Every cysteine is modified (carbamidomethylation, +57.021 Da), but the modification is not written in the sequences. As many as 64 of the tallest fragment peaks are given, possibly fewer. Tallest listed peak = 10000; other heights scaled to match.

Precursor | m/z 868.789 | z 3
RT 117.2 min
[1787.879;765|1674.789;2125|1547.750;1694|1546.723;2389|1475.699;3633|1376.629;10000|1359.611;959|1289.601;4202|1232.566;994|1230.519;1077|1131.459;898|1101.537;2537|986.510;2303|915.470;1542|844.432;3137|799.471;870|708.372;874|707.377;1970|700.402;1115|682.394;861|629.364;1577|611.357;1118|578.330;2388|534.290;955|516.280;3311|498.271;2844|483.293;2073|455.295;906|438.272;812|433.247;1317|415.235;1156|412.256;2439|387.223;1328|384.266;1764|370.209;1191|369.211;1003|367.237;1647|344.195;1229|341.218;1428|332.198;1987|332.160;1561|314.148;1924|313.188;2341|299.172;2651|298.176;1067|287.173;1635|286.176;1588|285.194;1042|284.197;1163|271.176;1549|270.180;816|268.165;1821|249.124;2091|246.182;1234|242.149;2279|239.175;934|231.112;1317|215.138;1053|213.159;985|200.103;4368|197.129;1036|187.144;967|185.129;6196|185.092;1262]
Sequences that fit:
- ALFTTIAVLGAAVSGMDAAHEGFQVK	99%
Mods: none | Share of listed intensity explained: 72% | Backbone bonds with an ion: 18 of 25 | Observed mass: 2603.345 Da
Annotation:
[1787.879;765 = y18|1674.789;2125 = y17|1547.750;1694 = n/a|1546.723;2389 = y15|1475.699;3633 = y14|1376.629;10000 = y13|1359.611;959 = y13-NH3|1289.601;4202 = y12|1232.566;994 = y11|1230.519;1077 = n/a|1131.459;898 = n/a|1101.537;2537 = y10|986.510;2303 = y9|915.470;1542 = y8|844.432;3137 = y7|799.471;870 = b8-H2O|708.372;874 = n/a|707.377;1970 = y6|700.402;1115 = b7-H2O|682.394;861 = n/a|629.364;1577 = b6-H2O|611.357;1118 = n/a|578.330;2388 = y5|534.290;955 = b5|516.280;3311 = b5-H2O|498.271;2844 = n/a|483.293;2073 = n/a|455.295;906 = n/a|438.272;812 = n/a|433.247;1317 = b4|415.235;1156 = b4-H2O|412.256;2439 = n/a|387.223;1328 = internal TTIA|384.266;1764 = n/a|370.209;1191 = n/a|369.211;1003 = n/a|367.237;1647 = n/a|344.195;1229 = n/a|341.218;1428 = internal AVLG|332.198;1987 = b3|332.160;1561 = n/a|314.148;1924 = n/a|313.188;2341 = internal LGAA|299.172;2651 = internal GAAV|298.176;1067 = n/a|287.173;1635 = n/a|286.176;1588 = internal TIA|285.194;1042 = n/a|284.197;1163 = internal IAV|271.176;1549 = n/a|270.180;816 = internal VLG|268.165;1821 = internal TIA-H2O|249.124;2091 = internal FT|246.182;1234 = y2|242.149;2279 = internal LGA|239.175;934 = n/a|231.112;1317 = internal FT-H2O|215.138;1053 = internal TI|213.159;985 = internal VL|200.103;4368 = internal GAA|197.129;1036 = internal TI-H2O|187.144;967 = internal TI-CO|185.129;6196 = b2|185.092;1262 = n/a]

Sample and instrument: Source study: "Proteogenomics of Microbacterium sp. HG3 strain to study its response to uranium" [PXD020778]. Taxonomy: Microbacterium sp. Conditions of this sample: strain: HG3. Proteins were digested with trypsin. Recorded on Q Exactive HF.